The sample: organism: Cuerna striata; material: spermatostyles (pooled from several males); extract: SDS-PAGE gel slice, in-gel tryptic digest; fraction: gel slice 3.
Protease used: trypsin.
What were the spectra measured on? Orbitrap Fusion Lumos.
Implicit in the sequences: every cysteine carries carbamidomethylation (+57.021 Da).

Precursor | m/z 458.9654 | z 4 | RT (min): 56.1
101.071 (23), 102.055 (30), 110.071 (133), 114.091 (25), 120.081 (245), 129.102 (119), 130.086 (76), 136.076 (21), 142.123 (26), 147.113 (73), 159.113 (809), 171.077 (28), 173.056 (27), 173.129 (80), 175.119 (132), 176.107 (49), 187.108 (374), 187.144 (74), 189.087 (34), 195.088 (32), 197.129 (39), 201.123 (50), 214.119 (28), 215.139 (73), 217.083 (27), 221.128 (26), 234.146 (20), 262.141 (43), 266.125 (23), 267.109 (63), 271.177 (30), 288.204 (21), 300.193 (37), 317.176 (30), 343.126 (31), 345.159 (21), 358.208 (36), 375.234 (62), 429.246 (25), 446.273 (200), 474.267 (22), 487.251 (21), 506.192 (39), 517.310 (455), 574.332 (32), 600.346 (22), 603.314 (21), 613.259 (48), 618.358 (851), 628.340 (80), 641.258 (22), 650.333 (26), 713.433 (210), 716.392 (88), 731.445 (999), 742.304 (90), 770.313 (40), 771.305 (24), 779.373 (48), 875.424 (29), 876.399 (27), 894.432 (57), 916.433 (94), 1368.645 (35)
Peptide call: FTDTAGHVECWERPK
Match probability: 60%
Other possibilities: something unlisted, 40%
Measured neutral mass: 1831.832 Da
What each peak is:
101.071 23 ?
102.055 30 immonium E
110.071 133 immonium H
114.091 25 ?
120.081 245 immonium F
129.102 119 y1-18
130.086 76 y1-17
136.076 21 ?
142.123 26 ?
147.113 73 y1
159.113 809 ?
171.077 28 ?
173.056 27 ?
173.129 80 ?
175.119 132 ?
176.107 49 ?
187.108 374 ?
187.144 74 ?
189.087 34 ?
195.088 32 ?
197.129 39 ?
201.123 50 ?
214.119 28 ?
215.139 73 ?
217.083 27 ?
221.128 26 a2
234.146 20 ?
262.141 43 ?
266.125 23 ?
267.109 63 ?
271.177 30 ?
288.204 21 ?
300.193 37 ?
317.176 30 ?
343.126 31 ?
345.159 21 ?
358.208 36 ?
375.234 62 ?
429.246 25 ?
446.273 200 ?
474.267 22 ?
487.251 21 ?
506.192 39 ?
517.310 455 ?
574.332 32 ?
600.346 22 ?
603.314 21 ?
613.259 48 ?
618.358 851 ?
628.340 80 ?
641.258 22 ?
650.333 26 ?
713.433 210 ?
716.392 88 ?
731.445 999 ?
742.304 90 ?
770.313 40 ?
771.305 24 ?
779.373 48 ?
875.424 29 y6
876.399 27 ?
894.432 57 ?
916.433 94 ?
1368.645 35 y11
Probable co-eluting peptide: SVLTAASIR, 2+, precursor 459.27. Ions: y1 175.12, b2 187.11, y2 288.20, b3 300.19, y3 375.23, y4 446.27, y5 517.31, y6 618.36, y7 731.45